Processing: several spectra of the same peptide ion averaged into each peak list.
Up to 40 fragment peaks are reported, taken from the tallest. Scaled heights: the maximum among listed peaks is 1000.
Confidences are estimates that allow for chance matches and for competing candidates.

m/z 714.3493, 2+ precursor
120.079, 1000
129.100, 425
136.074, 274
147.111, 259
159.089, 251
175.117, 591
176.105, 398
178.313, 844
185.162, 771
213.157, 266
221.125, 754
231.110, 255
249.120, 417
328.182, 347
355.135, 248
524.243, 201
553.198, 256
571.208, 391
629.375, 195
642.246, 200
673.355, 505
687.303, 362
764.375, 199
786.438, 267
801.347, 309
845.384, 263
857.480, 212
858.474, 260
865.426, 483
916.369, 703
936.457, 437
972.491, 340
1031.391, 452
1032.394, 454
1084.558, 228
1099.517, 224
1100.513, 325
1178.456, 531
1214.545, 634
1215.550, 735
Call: Q(-17.03)GWTDAINNAVQK - 99%
Elemental formula: C62H94N18O21 | Share of listed intensity explained: 21% | Cleavages seen: 6 of 12 | Taxon: Escherichia coli | Order not fixed by the main ion series: Q1-W3, N8-Q12
Peak annotations:
129.100 y1-H2O
147.111 y1
159.089 W immonium
355.135 b3
553.198 b5-H2O
571.208 b5
642.246 b6
673.355 y6
786.438 y7
857.480 y8
972.491 y9

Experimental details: Species: Escherichia coli. Fragmentation | HCD.